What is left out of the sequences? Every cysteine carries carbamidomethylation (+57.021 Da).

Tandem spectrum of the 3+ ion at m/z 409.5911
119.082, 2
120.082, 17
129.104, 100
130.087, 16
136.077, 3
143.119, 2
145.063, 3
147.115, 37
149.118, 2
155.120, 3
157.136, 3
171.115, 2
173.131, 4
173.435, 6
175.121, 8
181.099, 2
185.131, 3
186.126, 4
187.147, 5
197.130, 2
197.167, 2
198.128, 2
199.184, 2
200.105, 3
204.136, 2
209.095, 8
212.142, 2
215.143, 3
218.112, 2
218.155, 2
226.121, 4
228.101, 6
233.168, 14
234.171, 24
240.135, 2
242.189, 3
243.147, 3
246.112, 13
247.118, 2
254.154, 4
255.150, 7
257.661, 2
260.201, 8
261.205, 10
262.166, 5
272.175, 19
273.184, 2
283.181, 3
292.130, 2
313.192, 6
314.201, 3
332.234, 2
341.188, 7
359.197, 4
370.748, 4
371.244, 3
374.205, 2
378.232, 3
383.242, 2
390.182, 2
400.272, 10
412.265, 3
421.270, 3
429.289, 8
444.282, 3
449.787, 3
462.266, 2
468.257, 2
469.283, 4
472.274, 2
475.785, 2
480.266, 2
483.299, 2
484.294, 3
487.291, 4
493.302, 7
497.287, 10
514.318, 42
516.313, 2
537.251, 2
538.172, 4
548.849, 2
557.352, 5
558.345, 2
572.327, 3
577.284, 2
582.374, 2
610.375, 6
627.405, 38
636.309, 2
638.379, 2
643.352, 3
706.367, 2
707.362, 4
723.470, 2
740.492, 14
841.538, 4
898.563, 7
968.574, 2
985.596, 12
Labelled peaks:
- 175.12: y1
- 228.10: int. SGT-H2O
- 242.19: b2
- 246.11: int. SGT
- 255.15: y2-NH3
- 257.66: y4²⁺
- 272.18: y2
- 314.20: y5²⁺
- 359.20: int. SGTL
- 370.75: y6²⁺
- 383.24: y3-NH3
- 400.27: y3
- 412.27: y7-H2O²⁺
- 421.27: y7²⁺
- 449.79: y8²⁺
- 469.28: b5-H2O
- 484.29: y9-H2O²⁺
- 487.29: b5
- 493.30: y9²⁺
- 497.29: y4-NH3
- 514.32: y4
- 557.35: y10²⁺
- 582.37: b6-H2O
- 610.38: y5-NH3
- 627.41: y5
- 723.47: y6-NH3
- 740.49: y6
- 841.54: y7
- 898.56: y8
- 968.57: y9-NH3
- 985.60: y9
Ranked matches: {"IKSGTLLNKPR": 0.99}
Modifications: none | Theoretical neutral mass: 1225.7507 Da | Precursor error: +0.7 ppm | Bond coverage: 10 of 10 | Protein: Cell shape-determining protein MreB (ppx, D5RDX3) | Residues: 103-113 | Organism: Fusobacterium nucleatum | Measured neutral mass: 1225.751 Da

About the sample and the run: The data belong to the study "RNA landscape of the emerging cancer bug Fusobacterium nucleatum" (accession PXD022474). Taxonomy: Fusobacterium nucleatum subsp. nucleatum ATCC 23726. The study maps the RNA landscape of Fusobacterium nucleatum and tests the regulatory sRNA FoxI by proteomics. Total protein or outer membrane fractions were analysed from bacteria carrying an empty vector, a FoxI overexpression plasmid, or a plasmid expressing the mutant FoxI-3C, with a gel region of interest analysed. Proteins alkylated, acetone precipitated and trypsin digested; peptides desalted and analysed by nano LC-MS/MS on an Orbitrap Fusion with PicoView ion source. The sample: strain: ATCC 23726. The sample was digested using trypsin. Mass spectrometer Orbitrap Fusion, fragmentation HCD.